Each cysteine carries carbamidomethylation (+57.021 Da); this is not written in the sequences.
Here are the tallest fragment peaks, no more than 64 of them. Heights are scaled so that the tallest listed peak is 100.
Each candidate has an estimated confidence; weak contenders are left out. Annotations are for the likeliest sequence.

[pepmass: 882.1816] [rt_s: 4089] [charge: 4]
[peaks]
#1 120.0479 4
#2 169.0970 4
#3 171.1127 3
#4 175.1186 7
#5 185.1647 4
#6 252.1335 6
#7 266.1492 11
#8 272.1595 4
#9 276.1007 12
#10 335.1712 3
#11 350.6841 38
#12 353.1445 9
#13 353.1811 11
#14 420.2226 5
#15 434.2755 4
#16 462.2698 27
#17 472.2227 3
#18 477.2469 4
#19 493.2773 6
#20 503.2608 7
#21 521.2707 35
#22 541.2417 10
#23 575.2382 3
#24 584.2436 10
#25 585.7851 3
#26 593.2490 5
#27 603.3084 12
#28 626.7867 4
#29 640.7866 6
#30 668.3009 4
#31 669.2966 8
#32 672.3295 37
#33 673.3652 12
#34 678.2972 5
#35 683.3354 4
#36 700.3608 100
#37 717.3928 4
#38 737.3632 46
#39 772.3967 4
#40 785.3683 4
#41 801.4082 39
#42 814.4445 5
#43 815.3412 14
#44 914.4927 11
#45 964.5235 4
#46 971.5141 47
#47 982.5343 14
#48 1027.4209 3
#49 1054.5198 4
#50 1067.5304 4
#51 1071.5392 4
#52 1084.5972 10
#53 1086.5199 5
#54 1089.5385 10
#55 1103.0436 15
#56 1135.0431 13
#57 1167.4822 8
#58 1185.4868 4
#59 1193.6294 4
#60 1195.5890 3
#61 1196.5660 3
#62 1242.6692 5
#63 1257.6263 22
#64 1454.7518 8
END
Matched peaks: 175.1186: y1 +R; 603.3084: y5; 700.3608: y6 +P; 350.6841: y6²⁺; 801.4082: y7 +T; 914.4927: y8 +L; 971.5141: y9 +G; 1084.5972: y10 +L; 1242.6692: y12 +GT; 1454.7518: y14 +PD; 1086.5199: y21²⁺; 1135.0431: y22²⁺ +P; 276.1007: b3 +GAM[+15.9949]; 541.2417: b6 +PPA; 737.3632: b8 +PV; 1089.5385: b12; 1257.6263: b14 +PA; 683.3354: y6-NH3; 477.2469: b6-CH4SO; 673.3652: b8-CH4SO; 1193.6294: b14-CH4SO; 169.0970: internal PA; 171.1127: internal LG; 252.1335: internal PPG; 266.1492: internal PPA; 272.1595: internal GTL; 353.1811: internal PPGT; 420.2226: internal PAPPG; 462.2698: internal PPAPV; 521.2707: internal PPGTPA
Possible identities:
- GAM[+15.9949]PPAPVPPGTPAPPGPATMM[+31.9898]PDGTLGLTPPTTER (20%)
- GAM[+15.9949]PPAPVPPGTPAPPGPATM[+31.9898]MPDGTLGLTPPTTER (20%)
- something unlisted (60%)
Localization is not certain.
Neutral mass: 3524.697 Da

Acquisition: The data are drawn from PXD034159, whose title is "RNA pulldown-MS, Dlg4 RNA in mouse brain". The biological material was derived from Mus musculus. Recorded for this sample: material: brain lysate; extract: RNA pulldown eluate (biotin elution). Digested with trypsin. The instrument was Q Exactive HF.